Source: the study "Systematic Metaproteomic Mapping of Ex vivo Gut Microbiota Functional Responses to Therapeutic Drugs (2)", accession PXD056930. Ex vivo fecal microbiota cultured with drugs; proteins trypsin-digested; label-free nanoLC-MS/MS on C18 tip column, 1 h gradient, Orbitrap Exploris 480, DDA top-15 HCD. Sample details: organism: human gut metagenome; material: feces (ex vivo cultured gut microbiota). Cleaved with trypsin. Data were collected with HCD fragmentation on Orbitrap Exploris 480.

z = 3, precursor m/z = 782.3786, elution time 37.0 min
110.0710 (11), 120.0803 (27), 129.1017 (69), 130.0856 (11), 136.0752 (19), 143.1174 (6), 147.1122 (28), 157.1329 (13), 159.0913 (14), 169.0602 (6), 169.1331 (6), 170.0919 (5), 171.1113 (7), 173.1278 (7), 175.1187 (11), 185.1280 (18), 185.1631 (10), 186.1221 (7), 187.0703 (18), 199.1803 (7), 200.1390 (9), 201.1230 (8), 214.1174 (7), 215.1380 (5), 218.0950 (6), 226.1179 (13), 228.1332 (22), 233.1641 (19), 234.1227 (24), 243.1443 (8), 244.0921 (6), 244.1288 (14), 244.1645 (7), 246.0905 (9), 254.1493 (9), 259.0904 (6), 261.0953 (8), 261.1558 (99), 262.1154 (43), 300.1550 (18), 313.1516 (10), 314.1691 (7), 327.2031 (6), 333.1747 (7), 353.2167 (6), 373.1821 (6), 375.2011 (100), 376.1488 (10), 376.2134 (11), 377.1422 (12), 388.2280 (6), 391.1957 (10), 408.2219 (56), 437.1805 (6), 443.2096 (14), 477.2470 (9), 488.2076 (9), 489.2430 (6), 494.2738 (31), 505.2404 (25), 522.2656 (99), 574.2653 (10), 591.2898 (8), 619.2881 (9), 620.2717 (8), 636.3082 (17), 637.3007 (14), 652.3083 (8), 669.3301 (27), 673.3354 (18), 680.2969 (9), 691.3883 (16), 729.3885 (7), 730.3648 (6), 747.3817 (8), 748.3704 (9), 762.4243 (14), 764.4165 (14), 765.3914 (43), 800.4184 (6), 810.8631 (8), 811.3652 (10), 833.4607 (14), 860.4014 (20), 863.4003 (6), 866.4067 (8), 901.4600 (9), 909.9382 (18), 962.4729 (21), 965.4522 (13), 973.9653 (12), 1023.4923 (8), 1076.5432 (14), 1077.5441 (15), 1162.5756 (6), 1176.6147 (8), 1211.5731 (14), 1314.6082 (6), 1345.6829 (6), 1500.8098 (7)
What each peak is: 147.1122 y1 +K, 333.1747 y3 +AD, 489.2430 y9 2+, 1345.6829 y12 +PDR, 673.3354 y12 2+, 810.8631 y14 2+ +C[Carbamidomethyl]D, 860.4014 y15 2+ +V, 909.9382 y16 2+ +V, 973.9653 y17 2+ +Q, 1023.4923 y18 2+ +V, 187.0703 b2 +EG, 300.1550 b3 +I, 129.1017 y1-H2O, 130.0856 y1-NH3, 244.1288 y2-H2O, 863.4003 y8-NH3, 965.4522 y17-NH3 2+, 169.0602 b2-H2O, 120.0803 immonium F, 811.3652 y14 2+ isotope
ID: EGIVQVVC[Carbamidomethyl]DPDRPEVFATADK [probable]
Modifications: carbamidomethylation on C8
Formula: C101H161N27O35S
Error: -9.8 ppm
Bonds covered: 10 of 20
Observed mass: 2344.114 Da
Stretches of unproven order: E1-G2, C8-D9, P10-R12, P13-T18, A19-D20
Further peaks fit a co-eluting peptide: IAEEIGKTPVQVNEAAGFVVNR/3 at m/z 781.09, with 175.1187 y1, 185.1280 b2, 314.1691 b3, 388.2280 y3, 443.2096 b4, 691.3883 y6, 762.4243 y7, 833.4607 y8, 1076.5432 y10